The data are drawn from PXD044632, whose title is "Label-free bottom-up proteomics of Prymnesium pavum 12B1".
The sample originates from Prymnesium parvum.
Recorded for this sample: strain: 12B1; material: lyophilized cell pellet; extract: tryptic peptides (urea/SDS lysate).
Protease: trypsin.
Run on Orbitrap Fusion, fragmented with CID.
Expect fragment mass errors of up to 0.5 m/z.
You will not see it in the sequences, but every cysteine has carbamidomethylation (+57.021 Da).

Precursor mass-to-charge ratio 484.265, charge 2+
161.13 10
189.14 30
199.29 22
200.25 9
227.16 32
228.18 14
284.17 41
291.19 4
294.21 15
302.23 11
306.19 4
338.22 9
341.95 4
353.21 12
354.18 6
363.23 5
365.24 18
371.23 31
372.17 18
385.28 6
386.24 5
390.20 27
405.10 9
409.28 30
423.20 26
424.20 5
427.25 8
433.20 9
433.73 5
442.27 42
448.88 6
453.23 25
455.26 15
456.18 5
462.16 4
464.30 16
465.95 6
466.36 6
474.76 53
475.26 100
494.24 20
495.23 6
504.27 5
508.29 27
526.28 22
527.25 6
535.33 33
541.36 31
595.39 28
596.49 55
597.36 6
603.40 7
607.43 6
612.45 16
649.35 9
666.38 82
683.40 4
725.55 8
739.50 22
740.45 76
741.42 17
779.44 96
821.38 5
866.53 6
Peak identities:
precursor-18^2	475.26
y(7)	779.44
y(6)	666.38
b(3)-18	284.17
y(5)	535.33
b(2)	189.14
y(7)^2	390.20
y(3)	365.24
y(4)	464.30
y(2)	294.21
b(3)	302.23
a(2)	161.13
b(4)	433.20
y(6)-17	649.35
b(6)	603.40
y(8)	866.53
y(8)^2	433.73
b(8)	821.38
b(5)	504.27
Rank 1: TSIMAVAFK
Confidence: 0.99
Formula: C44H74N10O12S; Calculated mass: 966.5208 Da; Intensity explained: 40%; Cleavages seen: 8 of 8; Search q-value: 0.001; Source protein: Proteasome subunit beta (AB1Y20_019034, A0AB34JTU4); Peptide ends: one end was not made by the enzyme